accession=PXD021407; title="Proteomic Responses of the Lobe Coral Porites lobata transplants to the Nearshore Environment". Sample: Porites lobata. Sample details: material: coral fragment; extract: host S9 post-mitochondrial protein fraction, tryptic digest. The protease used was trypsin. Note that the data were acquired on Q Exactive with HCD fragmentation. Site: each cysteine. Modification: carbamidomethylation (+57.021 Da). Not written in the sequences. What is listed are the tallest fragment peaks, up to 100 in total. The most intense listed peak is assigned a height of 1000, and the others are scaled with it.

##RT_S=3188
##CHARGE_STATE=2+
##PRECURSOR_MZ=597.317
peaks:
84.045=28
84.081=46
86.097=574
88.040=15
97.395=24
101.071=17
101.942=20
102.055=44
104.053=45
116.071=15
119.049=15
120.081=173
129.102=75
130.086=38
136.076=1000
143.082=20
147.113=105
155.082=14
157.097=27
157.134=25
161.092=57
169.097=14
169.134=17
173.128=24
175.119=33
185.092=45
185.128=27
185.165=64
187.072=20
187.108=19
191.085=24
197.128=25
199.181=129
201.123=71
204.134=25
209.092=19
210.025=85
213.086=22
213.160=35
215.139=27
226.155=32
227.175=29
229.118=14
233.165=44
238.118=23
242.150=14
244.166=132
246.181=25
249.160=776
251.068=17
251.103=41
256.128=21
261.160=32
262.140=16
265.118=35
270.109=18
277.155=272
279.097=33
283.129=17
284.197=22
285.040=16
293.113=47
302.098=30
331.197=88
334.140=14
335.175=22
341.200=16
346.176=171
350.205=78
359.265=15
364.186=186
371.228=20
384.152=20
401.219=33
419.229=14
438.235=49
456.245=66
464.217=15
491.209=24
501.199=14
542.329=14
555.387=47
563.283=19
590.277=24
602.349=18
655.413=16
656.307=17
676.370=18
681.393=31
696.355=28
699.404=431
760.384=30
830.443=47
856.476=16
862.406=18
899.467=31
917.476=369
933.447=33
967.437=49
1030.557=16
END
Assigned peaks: 147.113 is y1, 244.166 is y2, 331.197 is y3, 602.349 is y6, 699.404 is y7, 350.205 is y7^2+, 830.443 is y8, 917.476 is y9, 1030.557 is y10, 277.155 is b2, 364.186 is b3, 129.102 is y1-18, 130.086 is y1-17, 226.155 is y2-18, 681.393 is y7-18, 341.200 is y7-18^2+, 899.467 is y9-18, 346.176 is b3-18, 249.160 is a2, 155.082 is PG internal, 157.097 is SP-28 internal, 173.128 is LS-28 internal, 185.092 is SP internal, 197.128 is TL-18 internal, 201.123 is LS internal, 215.139 is TL internal, 238.118 is PGT-18 internal, 256.128 is PGT internal, 456.245 is PGTLS internal, 84.081 is imm(K-17), 86.097 is imm(L/I), 104.053 is imm(M), 136.076 is imm(Y)
Sequence: YLSMPGTLSPK
Estimated probability: 99%
Modifications: none
Calculated mass: 1192.6162 Da
Matched intensity: 71%
Cleavages seen: 8 of 10
Protein: Alpha-glucosidase (PLOB_00004535, A0ABN8N9R5)
Residues: 883-893
Peptide ends: one end was not made by the enzyme
Residues whose order the peaks leave open: G6-L8